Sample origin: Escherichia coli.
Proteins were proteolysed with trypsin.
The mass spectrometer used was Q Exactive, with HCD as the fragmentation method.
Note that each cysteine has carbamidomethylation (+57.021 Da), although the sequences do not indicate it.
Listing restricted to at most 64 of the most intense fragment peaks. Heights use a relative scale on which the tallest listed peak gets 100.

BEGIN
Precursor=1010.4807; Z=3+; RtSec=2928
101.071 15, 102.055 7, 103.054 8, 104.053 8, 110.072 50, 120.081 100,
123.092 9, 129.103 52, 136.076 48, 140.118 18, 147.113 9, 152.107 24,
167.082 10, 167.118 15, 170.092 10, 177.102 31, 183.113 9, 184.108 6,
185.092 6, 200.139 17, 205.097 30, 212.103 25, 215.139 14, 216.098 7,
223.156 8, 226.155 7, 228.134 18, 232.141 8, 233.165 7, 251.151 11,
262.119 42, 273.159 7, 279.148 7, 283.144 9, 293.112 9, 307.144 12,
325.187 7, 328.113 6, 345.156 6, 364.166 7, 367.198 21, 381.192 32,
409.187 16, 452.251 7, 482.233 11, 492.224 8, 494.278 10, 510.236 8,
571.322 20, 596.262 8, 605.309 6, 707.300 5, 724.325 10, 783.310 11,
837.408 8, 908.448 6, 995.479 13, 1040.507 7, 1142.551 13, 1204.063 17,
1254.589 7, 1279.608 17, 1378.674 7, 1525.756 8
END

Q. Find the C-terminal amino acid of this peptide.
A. Lysine, i.e. K.

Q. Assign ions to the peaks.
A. 147.113 y1; 367.198 y3; 596.262 y5; 724.325 y6; 837.408 y7; 908.448 y8; 995.479 y9; 1142.551 y10; 1279.608 y11; 1378.674 y12; 1525.756 y13; 1040.507 y18^2+; 1204.063 y21^2+; 1254.589 y22^2+; 205.097 b2; 262.119 b3; 409.187 b4; 129.103 y1-H2O; 707.300 y6-NH3; 605.309 b6-H2O; 177.102 a2; 381.192 a4; 215.139 int IT; 328.113 int PDD; 101.071 immonium Q; 110.072 immonium H; 120.081 immonium F; 136.076 immonium Y

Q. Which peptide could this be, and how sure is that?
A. GFGFITPDDGSK[Crotonyl]DVFVHFSAIQNDGYK
Confidence: 0.99
Runners-up: none found